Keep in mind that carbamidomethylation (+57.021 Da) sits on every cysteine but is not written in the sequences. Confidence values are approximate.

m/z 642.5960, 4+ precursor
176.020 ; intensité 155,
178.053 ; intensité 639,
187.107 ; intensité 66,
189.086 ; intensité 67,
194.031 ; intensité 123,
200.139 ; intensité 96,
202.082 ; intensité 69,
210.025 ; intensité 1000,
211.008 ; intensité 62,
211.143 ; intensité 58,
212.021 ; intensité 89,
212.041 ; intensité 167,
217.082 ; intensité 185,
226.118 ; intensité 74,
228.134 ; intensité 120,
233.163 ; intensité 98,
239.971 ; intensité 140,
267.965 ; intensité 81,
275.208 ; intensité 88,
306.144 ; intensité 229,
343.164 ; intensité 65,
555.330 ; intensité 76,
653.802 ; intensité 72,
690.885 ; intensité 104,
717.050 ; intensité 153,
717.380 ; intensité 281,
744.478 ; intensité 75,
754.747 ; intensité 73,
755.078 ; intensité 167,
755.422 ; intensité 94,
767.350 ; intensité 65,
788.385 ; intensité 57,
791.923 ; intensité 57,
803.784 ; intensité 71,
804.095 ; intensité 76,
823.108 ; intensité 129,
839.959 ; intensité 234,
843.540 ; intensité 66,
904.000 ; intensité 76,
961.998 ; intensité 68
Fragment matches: 717.380 [y19^3 M+1], 839.959 [y15^2], 306.144 [b3], 755.078 [y20^3 M+1], 717.050 [y19^3], 690.885 [y12^2], 275.208 [y2], 555.330 [y9^2], 904.000 [y16^2], 744.478 [y6], 754.747 [y20^3], 803.784 [y21^3], 961.998 [b18^2], 843.540 [y7], 343.164 [int NLD]
Possible peptides:
1) TGFINLDKPSNPSSHEVVAWIKK 99%
Theoretical neutral mass: 2566.3544 Da | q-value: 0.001 | Precursor neutral mass: 2566.355 Da | Order not shown by the fragments: T1-G2, N5-D7, P9-N11, P12-S14, H15-E16, A19-I21

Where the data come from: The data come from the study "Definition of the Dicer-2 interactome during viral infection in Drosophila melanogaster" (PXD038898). The sample under study is from Drosophila melanogaster. The study maps in vivo protein partners of Dicer-2 in adult fruit flies by anti-GFP immunoprecipitation and mass spectrometry. Dicer-2 null flies complemented with wild-type, helicase-mutant or RNase III-mutant GFP::Dicer-2 were compared with control lines (wild-type and GFP-expressing) after mock (TRIS) or Drosophila C virus injection, in triplicate. The sample: material: whole adult flies; extract: anti-GFP immunoprecipitate. Digestion protease: trypsin. Spectra from Q Exactive.